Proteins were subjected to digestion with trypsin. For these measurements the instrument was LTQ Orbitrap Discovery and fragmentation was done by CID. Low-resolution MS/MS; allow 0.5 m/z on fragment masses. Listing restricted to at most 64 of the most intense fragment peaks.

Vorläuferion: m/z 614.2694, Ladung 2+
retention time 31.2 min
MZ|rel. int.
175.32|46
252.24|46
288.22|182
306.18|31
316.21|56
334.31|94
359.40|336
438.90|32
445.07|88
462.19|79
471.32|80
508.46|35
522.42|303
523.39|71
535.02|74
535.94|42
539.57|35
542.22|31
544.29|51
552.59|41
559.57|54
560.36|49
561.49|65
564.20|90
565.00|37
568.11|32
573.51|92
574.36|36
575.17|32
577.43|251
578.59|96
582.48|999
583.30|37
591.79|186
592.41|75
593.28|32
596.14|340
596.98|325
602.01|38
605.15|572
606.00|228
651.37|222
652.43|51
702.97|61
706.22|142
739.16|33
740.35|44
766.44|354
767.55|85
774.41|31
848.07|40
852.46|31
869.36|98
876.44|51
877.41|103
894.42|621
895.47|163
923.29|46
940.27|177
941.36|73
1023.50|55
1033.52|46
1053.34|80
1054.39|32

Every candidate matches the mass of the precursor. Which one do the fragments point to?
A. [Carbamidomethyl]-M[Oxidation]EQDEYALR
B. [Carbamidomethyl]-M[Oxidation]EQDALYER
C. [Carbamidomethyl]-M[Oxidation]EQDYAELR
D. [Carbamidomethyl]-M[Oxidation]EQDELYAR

Option A: [Carbamidomethyl]-M[Oxidation]EQDEYALR. In terms of matched b and y ions, the counts are 15 for A, 9 for B, 12 for C and 11 for D.

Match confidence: fairly high, 85%
Peak labels: 175.32: y1 +R, 288.22: y2 +L, 359.40: y3 +A, 522.42: y4 +Y, 651.37: y5 +E, 766.44: y6 +D, 894.42: y7 +Q, 1023.50: y8 +E, 334.31: b2 +[Carbamidomethyl]-M[Oxidation]E, 462.19: b3 +Q, 577.43: b4 +D, 706.22: b5 +E, 869.36: b6 +Y, 940.27: b7 +A, 1053.34: b8 +L, 876.44: y7-H2O, 877.41: y7-NH3, 316.21: b2-H2O, 445.07: b3-NH3, 852.46: b6-NH3, 923.29: b7-NH3, 306.18: a2, 605.15: p-H2O++, 523.39: y4 M+1, 578.59: b4 M+1, 652.43: y5 M+1, 767.55: y6 M+1, 895.47: y7 M+1, 941.36: b7 M+1, 1054.39: b8 M+1